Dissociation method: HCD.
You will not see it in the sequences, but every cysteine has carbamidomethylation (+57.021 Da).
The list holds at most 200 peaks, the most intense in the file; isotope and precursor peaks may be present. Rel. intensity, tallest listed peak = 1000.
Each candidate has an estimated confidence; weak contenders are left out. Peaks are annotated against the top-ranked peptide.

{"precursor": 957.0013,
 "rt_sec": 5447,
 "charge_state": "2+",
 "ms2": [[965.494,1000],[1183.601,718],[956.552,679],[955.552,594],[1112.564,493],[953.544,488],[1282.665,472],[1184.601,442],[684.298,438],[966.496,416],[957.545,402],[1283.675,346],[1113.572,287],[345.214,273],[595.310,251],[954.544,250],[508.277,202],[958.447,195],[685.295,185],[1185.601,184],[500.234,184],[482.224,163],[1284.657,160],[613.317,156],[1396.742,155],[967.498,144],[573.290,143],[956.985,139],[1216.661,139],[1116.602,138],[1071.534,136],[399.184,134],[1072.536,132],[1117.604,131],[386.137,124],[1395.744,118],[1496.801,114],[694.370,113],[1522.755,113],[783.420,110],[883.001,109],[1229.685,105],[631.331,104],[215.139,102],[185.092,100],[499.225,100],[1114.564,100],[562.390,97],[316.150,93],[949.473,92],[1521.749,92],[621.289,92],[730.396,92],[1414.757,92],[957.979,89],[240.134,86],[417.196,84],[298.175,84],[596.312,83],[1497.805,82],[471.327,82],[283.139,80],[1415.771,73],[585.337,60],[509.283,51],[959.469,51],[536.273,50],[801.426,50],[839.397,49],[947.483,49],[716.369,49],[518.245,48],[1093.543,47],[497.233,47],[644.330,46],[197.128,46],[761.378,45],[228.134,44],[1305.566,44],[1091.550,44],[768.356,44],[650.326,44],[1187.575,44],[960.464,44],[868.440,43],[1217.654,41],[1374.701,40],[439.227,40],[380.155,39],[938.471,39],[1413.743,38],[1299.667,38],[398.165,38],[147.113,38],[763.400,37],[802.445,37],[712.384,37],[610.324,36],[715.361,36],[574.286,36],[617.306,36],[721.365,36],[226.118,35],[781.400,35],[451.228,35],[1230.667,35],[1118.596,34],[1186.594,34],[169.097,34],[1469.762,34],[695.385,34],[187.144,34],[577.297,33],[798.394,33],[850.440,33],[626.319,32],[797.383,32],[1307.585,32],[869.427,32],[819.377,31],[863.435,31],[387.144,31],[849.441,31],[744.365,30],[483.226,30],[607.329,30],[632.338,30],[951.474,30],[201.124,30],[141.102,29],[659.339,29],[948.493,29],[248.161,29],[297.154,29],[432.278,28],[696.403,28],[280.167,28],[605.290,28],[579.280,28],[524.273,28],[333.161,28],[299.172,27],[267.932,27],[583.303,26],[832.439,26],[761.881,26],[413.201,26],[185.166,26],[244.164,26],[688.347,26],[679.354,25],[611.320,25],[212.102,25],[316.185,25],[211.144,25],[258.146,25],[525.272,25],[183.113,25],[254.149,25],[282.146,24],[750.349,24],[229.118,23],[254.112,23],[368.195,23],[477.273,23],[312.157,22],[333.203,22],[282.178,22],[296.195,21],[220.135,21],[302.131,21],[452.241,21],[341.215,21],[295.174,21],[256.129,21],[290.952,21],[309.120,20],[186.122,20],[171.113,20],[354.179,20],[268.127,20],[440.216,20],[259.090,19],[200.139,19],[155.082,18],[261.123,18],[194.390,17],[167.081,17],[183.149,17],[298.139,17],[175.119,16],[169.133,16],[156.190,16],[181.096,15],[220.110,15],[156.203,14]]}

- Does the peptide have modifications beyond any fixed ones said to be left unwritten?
  No modifications to list.

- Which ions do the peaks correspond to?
  y1	147.11
y2	248.16
y3	345.21
y4	508.28
y6	694.37
y7	781.40
y8	868.44
y9	965.49
y10	1112.56
y11	1183.60
y12	1282.67
y13	1395.74
y14	1496.80
b3	316.15
b4	417.20
b5	518.25
b6	631.33
b7	730.40
b8	801.43
y7-18	763.40
y8-18	850.44
y9-18	947.48
y11-18(2+)	583.30
b3-18	298.14
b4-18	399.18
b5-18	500.23
b6-18	613.32
b7-18	712.38
b8-18	783.42
int. PS-18	167.08
int. VA	171.11
int. PS	185.09
int. LT-28	187.14
int. LT-18	197.13
int. DL-28	201.12
int. LT	215.14
int. DL	229.12
int. YP	261.12
int. LTT-18	298.18
int. LTT	316.19
int. PSSSVY	621.29
y4 iso1	509.28
b6 iso1	632.34
y9-18 iso1	948.49
y9 iso1	966.50
y9 iso2	967.50
y10 iso1	1113.57
y11 iso1	1184.60
y11 iso2	1185.60
y12 iso1	1283.68
y13 iso1	1396.74
y14 iso1	1497.81

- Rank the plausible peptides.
  #1 SDLTTLVAFPSSSVYPTK: fairly high, 95%
#2 SDLTTLVAFPSSVSYPTK: very low, 5%
Two adjacent residues could be the other way round.